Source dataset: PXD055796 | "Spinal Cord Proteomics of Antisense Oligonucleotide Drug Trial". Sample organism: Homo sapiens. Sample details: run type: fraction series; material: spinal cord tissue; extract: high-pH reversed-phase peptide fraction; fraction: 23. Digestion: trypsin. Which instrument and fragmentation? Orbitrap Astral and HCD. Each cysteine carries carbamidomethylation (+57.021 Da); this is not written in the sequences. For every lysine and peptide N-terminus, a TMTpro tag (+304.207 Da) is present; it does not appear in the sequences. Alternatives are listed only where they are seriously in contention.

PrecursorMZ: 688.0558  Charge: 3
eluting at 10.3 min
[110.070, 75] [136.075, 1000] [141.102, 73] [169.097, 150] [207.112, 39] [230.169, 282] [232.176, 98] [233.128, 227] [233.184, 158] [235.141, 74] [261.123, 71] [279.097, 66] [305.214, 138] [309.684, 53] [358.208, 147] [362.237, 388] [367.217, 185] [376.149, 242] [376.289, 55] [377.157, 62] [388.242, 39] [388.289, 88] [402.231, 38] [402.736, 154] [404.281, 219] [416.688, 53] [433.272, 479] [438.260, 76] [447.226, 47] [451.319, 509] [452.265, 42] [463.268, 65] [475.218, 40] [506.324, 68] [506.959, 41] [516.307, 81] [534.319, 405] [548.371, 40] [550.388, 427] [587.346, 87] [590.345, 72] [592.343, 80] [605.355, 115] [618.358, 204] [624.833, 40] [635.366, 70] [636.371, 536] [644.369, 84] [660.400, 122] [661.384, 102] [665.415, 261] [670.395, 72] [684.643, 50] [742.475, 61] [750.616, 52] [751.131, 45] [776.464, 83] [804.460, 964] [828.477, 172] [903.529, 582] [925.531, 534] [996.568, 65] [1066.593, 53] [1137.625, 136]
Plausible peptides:
1) VMTPAVYAPYDVK | high, 99%
Mods: only the fixed ones
Chemical formula: C84[13C]14H154N16[15N]4O25S
Calculated mass: 2061.1466 Da
Mass error: -0.5 ppm
Explained intensity: 62%
Bonds covered: 10 of 12
From protein: Neural cell adhesion molecule L1-like protein (CHL1, O00533)
Location: 772-784
Taxon: Homo sapiens
Interpreted peaks:
[110.070, 75] [?] [136.075, 1000] [immonium Y] [141.102, 73] [PA-CO internal] [169.097, 150] [PA internal] [207.112, 39] [?] [230.169, 282] [?] [232.176, 98] [?] [233.128, 227] [PY-CO internal] [233.184, 158] [?] [235.141, 74] [?] [261.123, 71] [PY internal] [279.097, 66] [YD internal] [305.214, 138] [whole tag] [309.684, 53] [?] [358.208, 147] [?] [362.237, 388] [?] [367.217, 185] [?] [376.149, 242] [PYD internal] [376.289, 55] [a1] [377.157, 62] [?] [388.242, 39] [?] [388.289, 88] [?] [402.231, 38] [?] [402.736, 154] [?] [404.281, 219] [b1] [416.688, 53] [?] [433.272, 479] [?] [438.260, 76] [?] [447.226, 47] [?] [451.319, 509] [y1] [452.265, 42] [?] [463.268, 65] [y5^2] [475.218, 40] [PYDV internal] [506.324, 68] [?] [506.959, 41] [?] [516.307, 81] [?] [534.319, 405] [?] [548.371, 40] [?] [550.388, 427] [y2] [587.346, 87] [?] [590.345, 72] [?] [592.343, 80] [?] [605.355, 115] [?] [618.358, 204] [b3-H2O] [624.833, 40] [?] [635.366, 70] [?] [636.371, 536] [b3] [644.369, 84] [?] [660.400, 122] [?] [661.384, 102] [?] [665.415, 261] [y3] [670.395, 72] [?] [684.643, 50] [?] [742.475, 61] [?] [750.616, 52] [?] [751.131, 45] [?] [776.464, 83] [a5] [804.460, 964] [b5] [828.477, 172] [y4] [903.529, 582] [b6] [925.531, 534] [y5] [996.568, 65] [y6] [1066.593, 53] [b7] [1137.625, 136] [b8]